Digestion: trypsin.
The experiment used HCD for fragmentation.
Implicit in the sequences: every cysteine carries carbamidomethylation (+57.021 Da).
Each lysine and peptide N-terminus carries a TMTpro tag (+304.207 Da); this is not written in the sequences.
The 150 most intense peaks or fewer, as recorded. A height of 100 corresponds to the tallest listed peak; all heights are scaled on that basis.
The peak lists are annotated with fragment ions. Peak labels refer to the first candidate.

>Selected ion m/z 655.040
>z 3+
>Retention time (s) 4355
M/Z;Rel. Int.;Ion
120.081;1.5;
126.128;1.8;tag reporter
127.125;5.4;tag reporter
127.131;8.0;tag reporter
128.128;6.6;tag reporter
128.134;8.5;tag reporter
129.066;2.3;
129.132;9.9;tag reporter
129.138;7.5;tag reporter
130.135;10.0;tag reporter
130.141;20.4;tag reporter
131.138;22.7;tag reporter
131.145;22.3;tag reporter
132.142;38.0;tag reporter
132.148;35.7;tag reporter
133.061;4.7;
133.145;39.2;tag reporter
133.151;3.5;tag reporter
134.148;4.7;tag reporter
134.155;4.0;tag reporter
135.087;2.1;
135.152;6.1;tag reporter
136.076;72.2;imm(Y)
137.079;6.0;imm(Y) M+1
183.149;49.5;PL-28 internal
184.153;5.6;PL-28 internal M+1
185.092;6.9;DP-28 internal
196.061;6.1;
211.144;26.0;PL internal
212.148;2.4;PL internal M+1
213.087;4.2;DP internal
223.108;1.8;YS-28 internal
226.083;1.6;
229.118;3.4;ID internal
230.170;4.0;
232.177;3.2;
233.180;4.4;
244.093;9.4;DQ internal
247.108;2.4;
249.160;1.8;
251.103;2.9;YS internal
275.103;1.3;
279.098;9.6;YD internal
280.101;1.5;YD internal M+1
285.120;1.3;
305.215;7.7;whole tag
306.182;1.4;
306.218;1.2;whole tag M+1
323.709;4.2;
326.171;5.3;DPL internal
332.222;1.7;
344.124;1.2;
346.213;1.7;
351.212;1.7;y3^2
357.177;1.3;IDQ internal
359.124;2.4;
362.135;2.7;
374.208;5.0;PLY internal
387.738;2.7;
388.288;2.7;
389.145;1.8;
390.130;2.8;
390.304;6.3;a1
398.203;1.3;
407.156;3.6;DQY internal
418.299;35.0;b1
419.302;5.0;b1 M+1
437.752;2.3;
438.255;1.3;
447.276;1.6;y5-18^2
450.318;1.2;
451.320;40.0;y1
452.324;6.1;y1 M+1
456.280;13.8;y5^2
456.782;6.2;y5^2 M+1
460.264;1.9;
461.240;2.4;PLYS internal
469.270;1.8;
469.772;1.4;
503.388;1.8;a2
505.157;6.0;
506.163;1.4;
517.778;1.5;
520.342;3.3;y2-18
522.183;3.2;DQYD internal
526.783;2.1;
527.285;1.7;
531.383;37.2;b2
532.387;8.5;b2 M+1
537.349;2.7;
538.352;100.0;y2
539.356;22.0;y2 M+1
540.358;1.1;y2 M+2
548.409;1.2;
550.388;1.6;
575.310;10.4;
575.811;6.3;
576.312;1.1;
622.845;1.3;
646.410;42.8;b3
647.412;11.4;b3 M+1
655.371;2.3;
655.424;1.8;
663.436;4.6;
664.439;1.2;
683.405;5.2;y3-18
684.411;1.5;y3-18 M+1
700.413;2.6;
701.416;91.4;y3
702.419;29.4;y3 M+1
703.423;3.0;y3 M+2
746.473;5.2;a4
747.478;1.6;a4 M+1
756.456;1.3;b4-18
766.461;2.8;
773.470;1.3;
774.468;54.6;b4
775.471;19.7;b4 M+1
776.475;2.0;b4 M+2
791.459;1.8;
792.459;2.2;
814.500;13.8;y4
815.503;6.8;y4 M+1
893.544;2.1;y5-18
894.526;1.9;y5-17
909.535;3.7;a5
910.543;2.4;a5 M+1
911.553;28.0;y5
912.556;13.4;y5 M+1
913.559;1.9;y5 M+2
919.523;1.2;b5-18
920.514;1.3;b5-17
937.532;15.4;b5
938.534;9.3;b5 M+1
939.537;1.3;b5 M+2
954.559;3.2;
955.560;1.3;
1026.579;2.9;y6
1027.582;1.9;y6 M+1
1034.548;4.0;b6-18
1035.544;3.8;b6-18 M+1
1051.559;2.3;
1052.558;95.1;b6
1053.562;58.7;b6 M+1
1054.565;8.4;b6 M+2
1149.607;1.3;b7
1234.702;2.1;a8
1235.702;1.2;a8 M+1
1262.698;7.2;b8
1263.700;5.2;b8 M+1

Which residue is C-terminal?
Lysine (K)

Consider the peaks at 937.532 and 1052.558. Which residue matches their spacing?
The spacing of 115.026 matches aspartate (D), whose residue mass is 115.027.

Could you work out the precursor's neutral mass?
Neutral mass: 1962.098 Da; formula: (m/z − 1.00728) × 3.

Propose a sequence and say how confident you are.
LIDQYDPLYSK
Certainty: 99%

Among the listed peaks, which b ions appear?
b1, b2, b3, b4, b5, b6, b7 and b8.

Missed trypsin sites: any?
Zero missed sites.

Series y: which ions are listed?
y1, y2, y3, y4, y5 and y6.